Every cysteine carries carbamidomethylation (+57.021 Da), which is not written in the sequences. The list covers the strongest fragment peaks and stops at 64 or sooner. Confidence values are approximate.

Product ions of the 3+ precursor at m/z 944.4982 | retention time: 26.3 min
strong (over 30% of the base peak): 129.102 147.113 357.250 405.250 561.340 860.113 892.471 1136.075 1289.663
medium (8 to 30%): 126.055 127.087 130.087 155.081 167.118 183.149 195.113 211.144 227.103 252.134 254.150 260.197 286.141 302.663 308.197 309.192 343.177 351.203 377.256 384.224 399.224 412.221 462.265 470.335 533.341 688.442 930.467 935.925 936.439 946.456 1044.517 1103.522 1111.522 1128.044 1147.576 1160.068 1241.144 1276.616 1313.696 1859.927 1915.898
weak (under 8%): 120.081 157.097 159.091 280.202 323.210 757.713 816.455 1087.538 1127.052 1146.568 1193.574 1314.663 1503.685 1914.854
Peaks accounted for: 357.250 -> y(3), 1136.075 -> y(22)²⁺, 860.113 -> y(25)³⁺, 129.102 -> a(2), 1289.663 -> y(25)²⁺, 405.250 -> int PPPL, 147.113 -> y(1), 561.340 -> b(6), 1241.144 -> y(24)²⁺, 351.203 -> b(4), 930.467 -> y(17)²⁺, 183.149 -> int PL-CO, 254.150 -> b(3), 211.144 -> int PL, 155.081 -> int GP, 308.197 -> int PPL, 195.113 -> int PP, 130.087 -> y(1)-NH3, 412.221 -> int PSGGL, 1859.927 -> y(17), 252.134 -> int GPP, 127.087 -> int GP-CO, 688.442 -> y(6), 167.118 -> int PP-CO, 470.335 -> y(4), 260.197 -> y(2), 1087.538 -> y(21)²⁺, 157.097 -> b(2), 120.081 -> Imm-F, 1127.052 -> y(22)-H2O²⁺, 323.210 -> a(4)
Top hit: VGPPPLPSGGLPGTENSDEARDFALPLK [highly likely]
Molecular formula: C126H199N33O41
Mass error: +8.0 ppm
Intensity explained: 66%
Cleavages seen: 11 of 27
Species: Brachypodium distachyon
Neutral mass: 2830.473 Da
Order not fixed by the main ion series: V1-G2, P5-L6, S8-L11, P12-D22, F23-A24

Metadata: Sample: Brachypodium distachyon. Conditions of this sample: material: leaf; health: healthy; extract: co-immunoprecipitation eluate, in-gel trypsin digest. The proteins underwent trypsin digestion. Spectra from Q Exactive HF, fragmentation method HCD.